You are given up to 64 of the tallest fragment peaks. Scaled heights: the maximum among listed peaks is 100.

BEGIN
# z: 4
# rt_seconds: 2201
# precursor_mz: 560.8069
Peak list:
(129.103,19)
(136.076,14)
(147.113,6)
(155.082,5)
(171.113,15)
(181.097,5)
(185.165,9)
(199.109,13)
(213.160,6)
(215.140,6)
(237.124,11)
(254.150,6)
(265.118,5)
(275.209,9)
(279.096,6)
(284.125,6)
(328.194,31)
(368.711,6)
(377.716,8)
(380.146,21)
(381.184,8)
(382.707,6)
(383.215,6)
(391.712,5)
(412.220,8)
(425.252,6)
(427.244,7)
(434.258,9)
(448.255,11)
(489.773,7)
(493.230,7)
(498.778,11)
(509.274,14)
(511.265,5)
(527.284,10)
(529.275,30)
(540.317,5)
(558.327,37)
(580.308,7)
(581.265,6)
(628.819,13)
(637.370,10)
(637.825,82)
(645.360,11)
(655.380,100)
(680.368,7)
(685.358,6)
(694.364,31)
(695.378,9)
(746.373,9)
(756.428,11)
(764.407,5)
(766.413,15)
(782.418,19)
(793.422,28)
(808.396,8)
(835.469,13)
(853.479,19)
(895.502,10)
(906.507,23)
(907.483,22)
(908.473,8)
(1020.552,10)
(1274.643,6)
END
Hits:
* EKRDPGVITYDLPTPPGEKK - 0.99
Share of listed intensity explained: 79%
Bond coverage: 12 of 19
Protein match: Valine--tRNA ligase (VARS1, P26640)
Location: 271-290
Organism: Homo sapiens
Precursor neutral mass: 2239.198 Da
Fragment ions:
mz,ion
129.10,y1-18
136.08,imm(Y)
147.11,y1
155.08,internal PG
171.11,internal PT-28
181.10,internal PT-18
185.17,internal VI-28
199.11,internal PT
213.16,internal VI
215.14,internal IT
237.12,internal TY-28
254.15,internal PGV
265.12,internal TY
275.21,y2
284.13,internal PGE
328.19,y6^2+
380.15,internal TYD
382.71,b7-18^2+
391.71,b7^2+
412.22,internal PGEK
427.24,y8^2+
448.26,b8^2+
489.77,b9-18^2+
493.23,internal ITYD
498.78,b9^2+
509.27,internal PPGEK
511.27,b4-18
529.28,b4
540.32,y5-18
558.33,y5
580.31,b10^2+
628.82,b11-18^2+
637.37,y6-18
637.83,b11^2+
655.38,y6
685.36,b12-18^2+
694.36,b12^2+
756.43,y7
764.41,b7-18
782.42,b7
793.42,b14^2+
835.47,y8-18
853.48,y8
895.50,b8
1274.64,b11

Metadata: The sample was sourced from Homo sapiens. enzyme=trypsin. Ions fragmented via HCD.